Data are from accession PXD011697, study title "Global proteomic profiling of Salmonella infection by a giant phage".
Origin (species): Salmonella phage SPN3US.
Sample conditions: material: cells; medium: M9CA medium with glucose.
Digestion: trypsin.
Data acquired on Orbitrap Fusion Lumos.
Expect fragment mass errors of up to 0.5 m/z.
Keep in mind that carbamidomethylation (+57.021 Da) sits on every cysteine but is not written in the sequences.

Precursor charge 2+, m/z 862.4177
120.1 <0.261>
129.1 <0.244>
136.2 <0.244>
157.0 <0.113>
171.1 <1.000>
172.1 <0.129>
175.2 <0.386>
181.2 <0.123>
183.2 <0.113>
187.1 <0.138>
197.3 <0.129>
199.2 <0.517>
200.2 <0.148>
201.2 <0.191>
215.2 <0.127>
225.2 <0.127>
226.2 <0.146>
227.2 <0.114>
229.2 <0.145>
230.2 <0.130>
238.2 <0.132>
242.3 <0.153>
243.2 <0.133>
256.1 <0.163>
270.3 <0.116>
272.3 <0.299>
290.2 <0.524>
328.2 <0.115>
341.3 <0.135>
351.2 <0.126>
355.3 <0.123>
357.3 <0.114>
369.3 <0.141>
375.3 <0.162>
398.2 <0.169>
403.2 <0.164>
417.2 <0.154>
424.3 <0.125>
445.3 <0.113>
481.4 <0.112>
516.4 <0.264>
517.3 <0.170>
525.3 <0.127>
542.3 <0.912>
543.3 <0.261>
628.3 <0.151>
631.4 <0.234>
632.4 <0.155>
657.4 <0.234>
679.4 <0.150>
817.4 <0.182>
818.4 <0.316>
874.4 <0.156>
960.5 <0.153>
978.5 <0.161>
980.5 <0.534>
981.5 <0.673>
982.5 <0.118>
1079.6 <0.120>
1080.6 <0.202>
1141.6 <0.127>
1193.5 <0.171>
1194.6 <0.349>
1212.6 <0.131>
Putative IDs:
  SSDLQNVYWDVLER 99%
Modifications: none
Elemental formula: C76H114N20O26
Error: -0.3 ppm
Intensity explained: 25%
Observed mass: 1722.821 Da
Order taken from the database: S1-D3, L12-E13
Ion assignments:
* 136.2 = immonium Y
* 157.0 = b2-H2O
* 175.2 = y1
* 290.2 = b3
* 375.3 = a4
* 403.2 = b4
* 417.2 = y3
* 516.4 = y4
* 628.3 = b6-NH3
* 631.4 = y5
* 817.4 = y6
* 980.5 = y7
* 1079.6 = y8
* 1193.5 = y9